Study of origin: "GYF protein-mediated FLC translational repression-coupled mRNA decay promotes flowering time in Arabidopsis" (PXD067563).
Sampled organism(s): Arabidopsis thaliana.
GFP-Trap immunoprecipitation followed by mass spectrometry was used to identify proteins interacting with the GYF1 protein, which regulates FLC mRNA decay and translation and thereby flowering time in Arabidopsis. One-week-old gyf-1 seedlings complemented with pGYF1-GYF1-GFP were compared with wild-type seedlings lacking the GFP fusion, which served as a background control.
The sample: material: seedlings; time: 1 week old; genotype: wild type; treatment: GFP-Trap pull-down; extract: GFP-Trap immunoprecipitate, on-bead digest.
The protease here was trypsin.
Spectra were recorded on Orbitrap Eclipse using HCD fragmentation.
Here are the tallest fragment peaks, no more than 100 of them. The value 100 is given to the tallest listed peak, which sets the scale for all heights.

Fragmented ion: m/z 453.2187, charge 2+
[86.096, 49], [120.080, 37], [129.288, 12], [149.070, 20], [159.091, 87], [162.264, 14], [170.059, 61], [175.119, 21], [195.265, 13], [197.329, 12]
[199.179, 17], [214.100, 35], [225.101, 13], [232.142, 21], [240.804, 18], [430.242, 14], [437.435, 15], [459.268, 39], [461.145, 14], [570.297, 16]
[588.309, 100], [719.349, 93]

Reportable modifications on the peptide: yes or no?
Negative.

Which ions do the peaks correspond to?
imm L/I (86.096); imm W (159.091); y(1) (175.119); y(2) (232.142); y(4) (459.268); y(5)-H2O (570.297); y(5) (588.309); y(6) (719.349)

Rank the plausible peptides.
WMENLGR
Certainty: 99%

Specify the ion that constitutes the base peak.
m/z 588.309 is due to y(5), that is, the last 5 residues (ENLGR), charge 1+.

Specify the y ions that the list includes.
y1, y2, y4, y5 and y6.

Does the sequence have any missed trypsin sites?
None present.

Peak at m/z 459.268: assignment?
The ion observed at m/z 459.268 is y(4). It represents the last 4 residues (NLGR), charge 1+.